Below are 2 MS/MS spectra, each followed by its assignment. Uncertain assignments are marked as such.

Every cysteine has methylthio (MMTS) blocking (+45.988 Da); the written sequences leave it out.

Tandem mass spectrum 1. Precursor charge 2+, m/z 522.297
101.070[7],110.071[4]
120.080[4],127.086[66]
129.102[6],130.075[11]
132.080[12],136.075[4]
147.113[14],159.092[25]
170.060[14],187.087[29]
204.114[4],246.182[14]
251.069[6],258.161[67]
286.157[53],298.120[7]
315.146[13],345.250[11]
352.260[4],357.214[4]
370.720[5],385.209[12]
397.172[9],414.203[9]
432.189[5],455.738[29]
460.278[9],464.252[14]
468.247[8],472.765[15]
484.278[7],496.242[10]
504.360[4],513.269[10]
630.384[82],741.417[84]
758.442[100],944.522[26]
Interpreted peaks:
147.113  y1 +K
246.182  y2 +V
345.250  y3 +V
460.278  y4 +D
630.384  y6 +GL
758.442  y7 +Q
944.522  y8 +W
472.765  y8^2+
286.157  b2 +VW
129.102  y1-H2O
741.417  y7-NH3
370.720  y7-H2O^2+
464.252  y8-NH3^2+
258.161  a2
315.146  int(WQ)
385.209  int(GLDV)
101.070  imm(Q)
159.092  imm(W)
Sequence: VWQGLDVVK
Est. probability: 80%
Lower-ranked matches: VWQGIDVVK, probability 15%

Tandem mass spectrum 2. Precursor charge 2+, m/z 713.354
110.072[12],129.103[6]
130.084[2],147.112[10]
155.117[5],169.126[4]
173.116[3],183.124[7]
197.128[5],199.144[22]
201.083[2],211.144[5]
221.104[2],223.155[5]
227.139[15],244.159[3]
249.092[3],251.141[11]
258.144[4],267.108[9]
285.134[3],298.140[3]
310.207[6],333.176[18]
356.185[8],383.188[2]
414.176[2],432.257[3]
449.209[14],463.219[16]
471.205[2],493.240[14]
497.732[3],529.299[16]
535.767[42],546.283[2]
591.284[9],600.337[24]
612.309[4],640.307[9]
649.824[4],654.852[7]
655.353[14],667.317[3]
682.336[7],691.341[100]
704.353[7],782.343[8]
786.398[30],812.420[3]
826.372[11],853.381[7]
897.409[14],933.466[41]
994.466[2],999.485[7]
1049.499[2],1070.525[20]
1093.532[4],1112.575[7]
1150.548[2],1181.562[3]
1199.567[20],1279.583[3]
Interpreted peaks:
147.112  y1 +K
333.176  y3 +GE
529.299  y5 +PV
600.337  y6 +A
786.398  y8 +AD
933.466  y9 +F
1070.525  y10 +H
535.767  y10^2+
1199.567  y11 +E
649.824  y12^2+ +V
227.139  b2 +[Delta:H(2)C(2)]-TV
356.185  b3 +E
493.240  b4 +H
640.307  b5 +F
826.372  b7 +AD
897.409  b8 +A
449.209  b8^2+
994.466  b9 +P
497.732  b9^2+
1093.532  b10 +V
1150.548  b11 +G
1279.583  b12 +E
129.103  y1-H2O
258.144  y2-H2O
1181.562  y11-H2O
591.284  y11-H2O^2+
199.144  a2
612.309  a5
704.353  p-H2O^2+
197.128  int(PV)
267.108  int(EH)
285.134  int(HF)
414.176  int(EHF)
110.072  imm(H)
Sequence: [Delta:H(2)C(2)]-TVEHFADAPVGEK
Est. probability: 60%
Lower-ranked matches: n/a

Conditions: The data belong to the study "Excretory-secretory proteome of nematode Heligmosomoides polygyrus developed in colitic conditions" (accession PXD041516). The analysed material came from Heligmosomoides polygyrus bakeri. Conditions of this sample: material: excretory-secretory products; time: L4 stage (6 days post infection). Peptides were produced with trypsin as the protease. Spectra from LTQ Orbitrap Elite.